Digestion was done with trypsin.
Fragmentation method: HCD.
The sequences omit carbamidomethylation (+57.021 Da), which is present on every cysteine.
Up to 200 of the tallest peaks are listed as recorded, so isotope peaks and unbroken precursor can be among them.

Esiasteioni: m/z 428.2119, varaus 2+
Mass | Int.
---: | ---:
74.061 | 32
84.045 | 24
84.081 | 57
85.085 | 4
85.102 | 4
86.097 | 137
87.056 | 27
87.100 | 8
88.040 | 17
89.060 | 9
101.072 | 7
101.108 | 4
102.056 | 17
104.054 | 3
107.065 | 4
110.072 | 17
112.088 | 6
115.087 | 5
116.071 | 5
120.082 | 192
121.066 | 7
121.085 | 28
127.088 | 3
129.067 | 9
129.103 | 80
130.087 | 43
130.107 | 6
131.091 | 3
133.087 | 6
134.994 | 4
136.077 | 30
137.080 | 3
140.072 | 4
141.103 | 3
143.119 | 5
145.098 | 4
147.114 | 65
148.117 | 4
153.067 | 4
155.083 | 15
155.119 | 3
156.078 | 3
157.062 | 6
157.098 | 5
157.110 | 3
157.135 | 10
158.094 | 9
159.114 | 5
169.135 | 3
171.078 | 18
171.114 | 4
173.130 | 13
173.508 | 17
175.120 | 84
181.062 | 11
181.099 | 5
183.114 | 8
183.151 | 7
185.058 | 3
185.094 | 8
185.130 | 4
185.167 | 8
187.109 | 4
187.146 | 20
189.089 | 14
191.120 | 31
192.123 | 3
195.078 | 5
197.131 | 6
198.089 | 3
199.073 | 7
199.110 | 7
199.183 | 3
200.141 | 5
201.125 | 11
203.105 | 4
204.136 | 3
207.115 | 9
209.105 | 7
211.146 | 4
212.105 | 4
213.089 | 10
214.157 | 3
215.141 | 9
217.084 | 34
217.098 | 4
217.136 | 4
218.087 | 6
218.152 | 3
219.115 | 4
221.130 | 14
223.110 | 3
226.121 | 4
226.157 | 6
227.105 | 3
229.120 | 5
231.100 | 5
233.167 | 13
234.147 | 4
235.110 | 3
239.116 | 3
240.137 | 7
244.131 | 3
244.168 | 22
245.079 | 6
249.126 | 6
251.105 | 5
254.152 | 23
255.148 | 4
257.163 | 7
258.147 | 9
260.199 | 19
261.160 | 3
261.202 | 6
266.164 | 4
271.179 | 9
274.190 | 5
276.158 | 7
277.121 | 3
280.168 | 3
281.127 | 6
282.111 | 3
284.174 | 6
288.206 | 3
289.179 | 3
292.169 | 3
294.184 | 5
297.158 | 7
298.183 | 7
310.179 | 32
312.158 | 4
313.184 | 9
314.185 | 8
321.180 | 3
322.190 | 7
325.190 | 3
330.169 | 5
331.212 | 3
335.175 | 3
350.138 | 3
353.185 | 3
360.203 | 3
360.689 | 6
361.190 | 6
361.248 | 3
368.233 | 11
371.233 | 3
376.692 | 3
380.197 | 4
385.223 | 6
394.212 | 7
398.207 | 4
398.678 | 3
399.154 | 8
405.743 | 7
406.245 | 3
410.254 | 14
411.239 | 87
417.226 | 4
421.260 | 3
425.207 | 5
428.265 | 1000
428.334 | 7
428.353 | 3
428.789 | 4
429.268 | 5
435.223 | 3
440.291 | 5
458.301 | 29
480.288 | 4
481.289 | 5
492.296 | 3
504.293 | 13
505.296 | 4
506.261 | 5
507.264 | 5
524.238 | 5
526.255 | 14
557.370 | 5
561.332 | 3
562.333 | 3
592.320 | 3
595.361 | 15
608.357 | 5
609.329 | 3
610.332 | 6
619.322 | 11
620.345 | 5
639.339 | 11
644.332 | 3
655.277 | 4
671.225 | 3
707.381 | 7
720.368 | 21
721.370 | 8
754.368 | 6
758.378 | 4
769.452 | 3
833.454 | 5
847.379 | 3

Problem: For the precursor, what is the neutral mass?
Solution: 854.409 Da, where the mass equals 2 times (m/z − 1.00728).

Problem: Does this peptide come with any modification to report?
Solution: No, nothing to report.

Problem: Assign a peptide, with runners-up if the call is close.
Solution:
1. TDITDYK [secure]

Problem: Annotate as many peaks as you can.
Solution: 74.061 [a1] | 84.081 [immonium K-NH3] | 85.085 [immonium K-NH3 isotope] | 86.097 [immonium L/I] | 87.100 [immonium L/I isotope] | 88.040 [immonium D] | 101.108 [immonium K] | 129.103 [y1-H2O] | 130.087 [y1-NH3] | 130.107 [y1-H2O isotope] | 131.091 [y1-NH3 isotope] | 136.077 [immonium Y] | 137.080 [immonium Y isotope] | 147.114 [y1] | 148.117 [y1 isotope] | 189.089 [a2] | 199.073 [b2-H2O] | 217.084 [b2] | 218.087 [b2 isotope] | 292.169 [y2-H2O] | 310.179 [y2] | 312.158 [b3-H2O] | 330.169 [b3] | 425.207 [y3] | 526.255 [y4] | 639.339 [y5] | 754.368 [y6]

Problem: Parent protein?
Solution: Cystathionine beta-synthase (CYS4, P32582), residues 236 to 242.

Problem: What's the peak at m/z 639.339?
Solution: m/z 639.339 is y5: the last 5 residues (ITDYK), charge 1+.

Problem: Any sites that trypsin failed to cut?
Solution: There are none.